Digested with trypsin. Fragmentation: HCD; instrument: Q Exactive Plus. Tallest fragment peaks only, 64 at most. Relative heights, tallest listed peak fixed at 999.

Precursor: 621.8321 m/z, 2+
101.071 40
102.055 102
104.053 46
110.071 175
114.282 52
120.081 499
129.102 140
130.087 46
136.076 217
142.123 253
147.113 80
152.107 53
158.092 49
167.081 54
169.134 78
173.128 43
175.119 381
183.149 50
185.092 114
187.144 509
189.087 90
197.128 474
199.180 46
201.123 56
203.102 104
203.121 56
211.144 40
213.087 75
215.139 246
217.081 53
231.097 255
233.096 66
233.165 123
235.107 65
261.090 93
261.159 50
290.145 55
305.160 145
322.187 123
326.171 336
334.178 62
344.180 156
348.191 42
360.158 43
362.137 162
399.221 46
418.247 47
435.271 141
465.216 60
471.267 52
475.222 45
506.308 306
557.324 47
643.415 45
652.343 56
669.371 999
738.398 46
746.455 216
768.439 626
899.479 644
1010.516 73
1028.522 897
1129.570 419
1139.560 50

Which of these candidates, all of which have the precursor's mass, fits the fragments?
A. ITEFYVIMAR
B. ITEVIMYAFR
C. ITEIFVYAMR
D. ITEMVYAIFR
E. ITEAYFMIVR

ITEMVYAIFR, labeled D. Matched b and y ion counts: 6 for A, 7 for B, 6 for C, 12 for D and 6 for E.

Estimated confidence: 99%
Matched peaks: y5 (669.371), y8 (1028.522), y7 (899.479), y6 (768.439), a2 (187.144), imm F (120.081), b2-H2O (197.128), y9 (1129.570), y1 (175.119), b3-H2O (326.171), y4 (506.308), internal-TE (231.097), b2 (215.139), imm Y (136.076), internal-TEM (362.137), b3 (344.180), y2-NH3 (305.160), y3 (435.271), internal-IF-CO (233.165), y2 (322.187), internal-TE-CO (203.102), imm E (102.055), internal-EM (261.090), internal-TE-H2O (213.087), y8-H2O (1010.516), internal-EM-CO (233.096), internal-YA (235.107), internal-VYA (334.178), internal-MVYA (465.216), y5-NH3 (652.343), internal-IF (261.159), y1-NH3 (158.092), y3-NH3 (418.247), imm M (104.053), b4 (475.222), internal-EMV (360.158), internal-YAI (348.191)